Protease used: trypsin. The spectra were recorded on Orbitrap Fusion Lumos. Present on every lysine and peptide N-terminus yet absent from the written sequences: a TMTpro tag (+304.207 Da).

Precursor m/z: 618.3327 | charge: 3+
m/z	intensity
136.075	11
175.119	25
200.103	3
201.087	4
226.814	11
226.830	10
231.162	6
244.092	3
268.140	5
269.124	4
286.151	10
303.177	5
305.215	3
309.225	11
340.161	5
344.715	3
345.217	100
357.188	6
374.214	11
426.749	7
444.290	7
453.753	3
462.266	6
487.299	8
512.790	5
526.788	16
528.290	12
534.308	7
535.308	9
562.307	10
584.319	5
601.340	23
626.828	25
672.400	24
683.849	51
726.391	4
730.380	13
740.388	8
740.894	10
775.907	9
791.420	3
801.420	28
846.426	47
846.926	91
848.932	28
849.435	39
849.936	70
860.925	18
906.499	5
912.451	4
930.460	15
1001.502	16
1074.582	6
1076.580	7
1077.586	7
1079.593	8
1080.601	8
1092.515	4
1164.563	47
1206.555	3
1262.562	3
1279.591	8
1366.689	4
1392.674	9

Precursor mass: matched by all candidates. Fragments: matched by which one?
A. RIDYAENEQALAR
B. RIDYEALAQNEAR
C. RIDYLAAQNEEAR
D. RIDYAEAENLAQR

Selected: D, RIDYAEAENLAQR.

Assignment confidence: 0.99
Ions assigned: imm. Y at 136.075 | y1 at 175.119 | internal-AQ at 200.103 | internal-AE at 201.087 | b1^2 at 231.162 | internal-EN at 244.092 | y2-17 at 286.151 | y2 at 303.177 | cleaved tag at 305.215 | b3^2 at 345.217 | y3-17 at 357.188 | y3 at 374.214 | b4^2 at 426.749 | b5-17^2 at 453.753 | b5^2 at 462.266 | y4 at 487.299 | b6^2 at 526.788 | b7^2 at 562.307 | y5-17 at 584.319 | y5 at 601.340 | b8^2 at 626.828 | b3-17 at 672.400 | b9^2 at 683.849 | y6 at 730.380 | b10^2 at 740.388 | b10^2 isotope at 740.894 | b11^2 at 775.907 | y7 at 801.420 | b5-17 at 906.499 | y8-18 at 912.451 | y8 at 930.460 | y9 at 1001.502 | y10 at 1164.563 | y11-17 at 1262.562 | y11 at 1279.591 | b9 at 1366.689 | y12 at 1392.674